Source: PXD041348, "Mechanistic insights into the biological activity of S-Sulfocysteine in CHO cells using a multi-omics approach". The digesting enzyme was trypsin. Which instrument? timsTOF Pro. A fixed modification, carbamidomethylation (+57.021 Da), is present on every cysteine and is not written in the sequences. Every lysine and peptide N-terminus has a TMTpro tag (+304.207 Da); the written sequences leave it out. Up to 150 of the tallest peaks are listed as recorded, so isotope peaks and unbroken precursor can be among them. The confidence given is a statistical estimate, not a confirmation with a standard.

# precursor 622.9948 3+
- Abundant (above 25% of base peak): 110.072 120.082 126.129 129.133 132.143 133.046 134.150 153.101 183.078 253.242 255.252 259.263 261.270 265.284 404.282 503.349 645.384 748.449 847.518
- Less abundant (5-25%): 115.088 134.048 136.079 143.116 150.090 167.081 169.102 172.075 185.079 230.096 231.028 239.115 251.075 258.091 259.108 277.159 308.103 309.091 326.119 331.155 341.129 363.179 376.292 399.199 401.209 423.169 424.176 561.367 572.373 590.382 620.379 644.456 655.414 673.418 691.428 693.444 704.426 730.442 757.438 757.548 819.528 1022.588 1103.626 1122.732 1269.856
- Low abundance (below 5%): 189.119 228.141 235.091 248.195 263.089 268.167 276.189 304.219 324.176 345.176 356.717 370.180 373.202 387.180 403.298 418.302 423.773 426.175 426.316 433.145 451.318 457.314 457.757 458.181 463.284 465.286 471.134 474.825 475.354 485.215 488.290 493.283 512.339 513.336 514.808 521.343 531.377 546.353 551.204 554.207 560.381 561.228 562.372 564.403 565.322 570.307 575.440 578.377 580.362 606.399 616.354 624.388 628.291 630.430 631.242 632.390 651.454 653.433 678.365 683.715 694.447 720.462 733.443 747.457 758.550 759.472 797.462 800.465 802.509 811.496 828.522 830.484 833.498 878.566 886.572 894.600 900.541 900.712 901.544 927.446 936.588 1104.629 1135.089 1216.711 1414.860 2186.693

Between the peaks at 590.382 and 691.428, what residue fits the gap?
They sit 101.046 apart, and that matches threonine (T) (residue mass 101.048).

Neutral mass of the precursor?
Neutral mass: 1865.963 Da; formula: (m/z − 1.00728) × 3.

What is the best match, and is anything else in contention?
VVSTGVQAGIPMPCF
Assignment confidence: very strong

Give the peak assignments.
326.119 = y2, 423.169 = y3, 554.207 = y4, 404.282 = b1, 503.349 = b2, 590.382 = b3, 691.428 = b4, 748.449 = b5, 847.518 = b6, 1103.626 = b9, 1216.711 = b10, 308.103 = y2-H2O, 572.373 = b3-H2O, 673.418 = b4-H2O, 730.442 = b5-H2O, 475.354 = a2, 819.528 = a6, 268.167 = GIP internal, 345.176 = VSTG internal, 120.082 = immonium F, 126.129 = reporter ion, 129.133 = reporter ion, 132.143 = reporter ion, 134.150 = reporter ion, 424.176 = y3+i, 1104.629 = b9+i